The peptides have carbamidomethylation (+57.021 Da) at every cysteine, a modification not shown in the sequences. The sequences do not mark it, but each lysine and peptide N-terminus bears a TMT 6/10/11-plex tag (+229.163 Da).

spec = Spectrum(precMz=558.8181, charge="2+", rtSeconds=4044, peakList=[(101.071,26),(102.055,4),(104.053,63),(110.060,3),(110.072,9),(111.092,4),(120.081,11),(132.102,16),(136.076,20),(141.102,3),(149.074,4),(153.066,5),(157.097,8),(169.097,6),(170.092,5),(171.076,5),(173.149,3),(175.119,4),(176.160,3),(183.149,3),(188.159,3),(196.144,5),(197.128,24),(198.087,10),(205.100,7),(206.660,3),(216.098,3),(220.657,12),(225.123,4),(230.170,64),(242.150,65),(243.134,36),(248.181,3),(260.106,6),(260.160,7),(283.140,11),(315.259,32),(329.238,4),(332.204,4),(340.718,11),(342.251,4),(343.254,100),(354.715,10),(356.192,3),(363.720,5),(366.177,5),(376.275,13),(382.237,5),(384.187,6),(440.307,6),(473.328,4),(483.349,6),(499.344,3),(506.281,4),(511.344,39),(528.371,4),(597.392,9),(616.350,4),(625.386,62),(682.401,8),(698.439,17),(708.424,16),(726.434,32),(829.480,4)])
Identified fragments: Q immonium 101.071, M immonium 104.053, y1 132.102, internal-PA-CO 141.102, internal-PA 169.097, internal-NT-H2O 198.087, internal-NT 216.098, cleaved tag 230.170, y2-H2O 242.150, y2-NH3 243.134, internal-MQ 260.106, y2 260.160, internal-PAN 283.140, a1 315.259, b1 343.254, internal-PANT 384.187, b2 440.307, a3 483.349, b3 511.344, a4 597.392, b4 625.386, a5 698.439, b5-H2O 708.424, b5 726.434
Peptide call: LPANTMQL
Assignment confidence: 99%
Molecular formula: C46[13C]4H86N11[15N]O14S
Cleavages seen: 7 of 7
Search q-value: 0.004
Cleavage: one end was not made by the enzyme
Order not shown by the fragments: none

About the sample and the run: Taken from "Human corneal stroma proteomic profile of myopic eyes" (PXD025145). The sample was prepared from Homo sapiens. Experimental condition: run type: fraction series; material: corneal stroma tissue (surgical lenticule); clinical group: myopia; tmt channels: low myopia (3 pools) and high myopia (3 pools); fraction: fraction 8. Proteins were proteolysed with trypsin. Setup: Q Exactive, HCD.